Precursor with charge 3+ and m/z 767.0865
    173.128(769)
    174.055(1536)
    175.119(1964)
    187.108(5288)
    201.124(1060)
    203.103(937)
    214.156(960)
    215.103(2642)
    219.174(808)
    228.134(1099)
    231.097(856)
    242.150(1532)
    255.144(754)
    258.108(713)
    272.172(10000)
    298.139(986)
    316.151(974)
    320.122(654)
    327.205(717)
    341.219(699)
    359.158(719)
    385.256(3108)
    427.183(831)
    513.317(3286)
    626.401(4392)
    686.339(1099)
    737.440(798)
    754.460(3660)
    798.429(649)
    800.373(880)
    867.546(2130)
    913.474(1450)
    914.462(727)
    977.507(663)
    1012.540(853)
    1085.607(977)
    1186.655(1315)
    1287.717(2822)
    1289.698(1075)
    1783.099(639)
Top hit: DVTEQLNLVTTW(diox)LQLQIPR [90%]
Mods: dioxidation on W12 | Molecular formula: C102H167N27O33 | Calculated monoisotopic mass: 2298.2220 Da | Share of listed intensity explained: 91% | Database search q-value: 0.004 | Source protein: Proteasome activator complex subunit 1 (Psme1, P97371) | Position in protein: 123-141 | Taxon: Mus musculus | Precursor neutral mass: 2298.238 Da | Residues whose order the peaks leave open: D1-V2, E4-L6
Fragment annotation:
    173.128(769) [int(VT-CO)]
    174.055(1536) [none]
    175.119(1964) [y1]
    187.108(5288) [a2]
    201.124(1060) [int(VT)]
    203.103(937) [int(TT)]
    214.156(960) [int(QL-CO)]
    215.103(2642) [b2]
    219.174(808) [none]
    228.134(1099) [int(LN)]
    231.097(856) [int(TE)]
    242.150(1532) [int(QL)]
    255.144(754) [y2-NH3]
    258.108(713) [int(EQ)]
    272.172(10000) [y2]
    298.139(986) [b3-H2O]
    316.151(974) [b3]
    320.122(654) [int(TW(diox))]
    327.205(717) [int(NLV)]
    341.219(699) [int(LNL)]
    359.158(719) [int(TEQ)]
    385.256(3108) [y3]
    427.183(831) [b4-H2O]
    513.317(3286) [y4]
    626.401(4392) [y5]
    686.339(1099) [b6]
    737.440(798) [y6-NH3]
    754.460(3660) [y6]
    798.429(649) [none]
    800.373(880) [b7]
    867.546(2130) [y7]
    913.474(1450) [b8]
    914.462(727) [none]
    977.507(663) [none]
    1012.540(853) [b9]
    1085.607(977) [y8]
    1186.655(1315) [y9]
    1287.717(2822) [y10]
    1289.698(1075) [none]
    1783.099(639) [none]

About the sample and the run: Species: Mus musculus. The digest was prepared with trypsin. The fragmentation method was HCD, and the measurements were made on Q Exactive Plus.